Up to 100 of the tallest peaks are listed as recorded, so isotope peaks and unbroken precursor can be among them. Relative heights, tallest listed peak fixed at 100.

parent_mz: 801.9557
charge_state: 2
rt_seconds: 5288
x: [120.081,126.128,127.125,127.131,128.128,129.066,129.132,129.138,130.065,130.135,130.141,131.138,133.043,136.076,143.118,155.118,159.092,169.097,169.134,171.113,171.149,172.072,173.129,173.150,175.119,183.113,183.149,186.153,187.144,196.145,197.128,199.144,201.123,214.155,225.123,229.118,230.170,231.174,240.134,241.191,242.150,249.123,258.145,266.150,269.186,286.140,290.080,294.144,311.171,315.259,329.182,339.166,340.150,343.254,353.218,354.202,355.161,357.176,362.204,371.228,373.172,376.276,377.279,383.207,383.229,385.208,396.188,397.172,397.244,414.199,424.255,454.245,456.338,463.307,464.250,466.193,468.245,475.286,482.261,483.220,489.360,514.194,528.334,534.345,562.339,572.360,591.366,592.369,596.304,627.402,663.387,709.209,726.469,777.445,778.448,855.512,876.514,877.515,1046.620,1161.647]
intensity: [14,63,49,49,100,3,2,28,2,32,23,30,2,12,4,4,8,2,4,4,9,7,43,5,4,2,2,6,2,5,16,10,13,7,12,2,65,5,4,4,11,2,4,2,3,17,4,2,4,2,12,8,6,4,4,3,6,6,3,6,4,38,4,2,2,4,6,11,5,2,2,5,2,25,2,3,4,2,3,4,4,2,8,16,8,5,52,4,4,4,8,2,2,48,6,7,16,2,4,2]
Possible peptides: {"SIQLDGLVWGASK[TMT6plex]": "firm"}
Modified residues: a TMT 6/10/11-plex tag on K13 | Backbone bonds with an ion: 10 of 12 | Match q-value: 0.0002 | Protein match: Elongation factor 1-delta (Eef1d, P57776) | Position in protein: 220-232 | Observed mass: 1601.897 Da
Annotation:
ion	m/z
tag reporter	126.128
tag reporter	127.125
tag reporter	127.131
tag reporter	128.128
internal-GA	129.066
tag reporter	129.132
tag reporter	129.138
tag reporter	130.135
tag reporter	130.141
tag reporter	131.138
internal-GL-CO	143.118
immonium W	159.092
internal-GL	171.113
a2	173.129
b2-H2O	183.113
b2	201.123
internal-IQ-CO	214.155
internal-LD	229.118
intact tag	230.170
intact tag 13C	231.174
internal-IQ	242.150
internal-LDG	286.140
b3-H2O	311.171
b3	329.182
internal-QLD	357.176
y1	376.276
y1 13C	377.279
internal-DGLV	385.208
internal-QLDG	414.199
b4-H2O	424.255
y2	463.307
y3	534.345
y4	591.366
y4 13C	592.369
b6-H2O	596.304
y5	777.445
y5 13C	778.448
y6	876.514
y6 13C	877.515
y8	1046.620
y9	1161.647

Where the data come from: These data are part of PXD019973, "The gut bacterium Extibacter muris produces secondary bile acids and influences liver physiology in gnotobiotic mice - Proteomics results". In terms of species, the sample is from Mus musculus. Recorded for this sample: material: liver. The protease used was trypsin. Data acquired on Q Exactive HF.